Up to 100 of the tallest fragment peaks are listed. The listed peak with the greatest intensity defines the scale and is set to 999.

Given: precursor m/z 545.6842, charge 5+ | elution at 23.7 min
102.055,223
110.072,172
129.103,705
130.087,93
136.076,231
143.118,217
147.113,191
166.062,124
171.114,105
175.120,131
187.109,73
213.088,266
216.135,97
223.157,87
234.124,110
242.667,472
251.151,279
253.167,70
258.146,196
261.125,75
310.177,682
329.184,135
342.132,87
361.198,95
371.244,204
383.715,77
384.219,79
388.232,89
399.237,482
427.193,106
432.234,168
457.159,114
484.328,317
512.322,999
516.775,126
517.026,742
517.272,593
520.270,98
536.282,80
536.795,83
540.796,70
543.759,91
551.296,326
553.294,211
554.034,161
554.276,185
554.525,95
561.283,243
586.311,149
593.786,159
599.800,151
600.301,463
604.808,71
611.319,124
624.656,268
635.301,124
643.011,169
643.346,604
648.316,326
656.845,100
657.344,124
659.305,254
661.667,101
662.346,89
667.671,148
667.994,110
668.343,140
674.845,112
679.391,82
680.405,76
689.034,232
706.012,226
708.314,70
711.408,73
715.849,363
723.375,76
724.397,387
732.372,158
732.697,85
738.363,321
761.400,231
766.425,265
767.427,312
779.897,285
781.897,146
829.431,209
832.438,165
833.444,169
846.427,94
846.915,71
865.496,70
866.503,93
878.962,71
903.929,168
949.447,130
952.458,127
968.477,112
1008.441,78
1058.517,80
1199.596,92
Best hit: LREIPDEDVVKIMGHRQPGEDYK, probability 99%
Modified residues: none; Calculated monoisotopic mass: 2723.3701 Da; Backbone bonds with an ion: 13 of 22; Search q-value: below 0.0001; Source protein: Methyl-coenzyme M reductase subunit gamma (mcrG, Q6LWZ6); Organism: Methanococcus maripaludis; Stretches of unproven order: L1-E3, G14-D21
Assigned peaks:
102.055 immonium E
110.072 immonium H
129.103 y1-H2O
130.087 y1-NH3
136.076 immonium Y
147.113 y1
253.167 b2-NH3
310.177 y2
342.132 int(PDE)
371.244 a3
399.237 b3
457.159 int(PDED)
484.328 a4
512.322 b4
520.270 y13+++
553.294 y14+++
586.311 y15+++
593.786 y10++
624.656 y16+++
659.305 y11++
667.671 y17+++
706.012 y18+++
715.849 y12++
724.397 b6
738.363 y19+++
761.400 b13-NH3++
779.897 y13++
829.431 y14++
878.962 y15++
968.477 b8
1058.517 y18++
1199.596 b21-NH3++
Probably co-isolated: LHEALRADYEIVSKYNVR/4 at m/z 544.80, with y1 175.120, b2 251.151, y3 388.232, y4 551.296, y5 679.391, y6 766.425, y7 865.496

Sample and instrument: Species listed for the study: Nitratidesulfovibrio vulgaris str. Hildenborough and Methanococcus maripaludis S2. The sample: material: whole cells; medium: CCMA medium, anaerobic, 37 °C; time: stationary phase. Proteins were digested with trypsin. Instrument: Orbitrap Exploris 480; fragmentation: HCD.